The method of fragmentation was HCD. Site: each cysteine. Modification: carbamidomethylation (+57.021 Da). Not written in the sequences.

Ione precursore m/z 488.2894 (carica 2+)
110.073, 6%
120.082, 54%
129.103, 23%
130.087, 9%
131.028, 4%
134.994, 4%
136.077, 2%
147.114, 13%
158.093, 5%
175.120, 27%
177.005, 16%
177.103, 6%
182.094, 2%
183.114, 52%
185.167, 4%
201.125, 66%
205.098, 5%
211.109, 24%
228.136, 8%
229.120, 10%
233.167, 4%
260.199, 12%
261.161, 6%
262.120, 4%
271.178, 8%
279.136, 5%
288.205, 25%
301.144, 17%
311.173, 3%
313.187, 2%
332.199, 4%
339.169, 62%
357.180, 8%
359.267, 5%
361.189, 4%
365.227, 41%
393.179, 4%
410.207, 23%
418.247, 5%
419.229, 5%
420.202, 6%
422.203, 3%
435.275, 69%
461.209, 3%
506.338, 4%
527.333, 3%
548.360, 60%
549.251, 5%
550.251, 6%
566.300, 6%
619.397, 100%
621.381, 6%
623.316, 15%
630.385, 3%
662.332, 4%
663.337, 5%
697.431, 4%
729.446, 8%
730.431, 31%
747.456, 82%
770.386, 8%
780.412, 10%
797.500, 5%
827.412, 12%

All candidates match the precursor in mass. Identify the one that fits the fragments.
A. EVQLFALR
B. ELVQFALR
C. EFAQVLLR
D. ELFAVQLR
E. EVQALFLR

Option: E; peptide: EVQALFLR.

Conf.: 0.99
Labelled peaks:
m/z 120.082: F immonium
m/z 158.093: y1-NH3
m/z 175.120: y1
m/z 201.125: a2
m/z 211.109: b2-H2O
m/z 228.136: int VQ
m/z 229.120: b2
m/z 233.167: int LF-CO
m/z 261.161: int LF
m/z 271.178: y2-NH3
m/z 288.205: y2
m/z 313.187: int QAL
m/z 332.199: int ALF
m/z 339.169: b3-H2O
m/z 357.180: b3
m/z 410.207: b4-H2O
m/z 418.247: y3-NH3
m/z 435.275: y3
m/z 548.360: y4
m/z 619.397: y5
m/z 730.431: y6-NH3
m/z 747.456: y6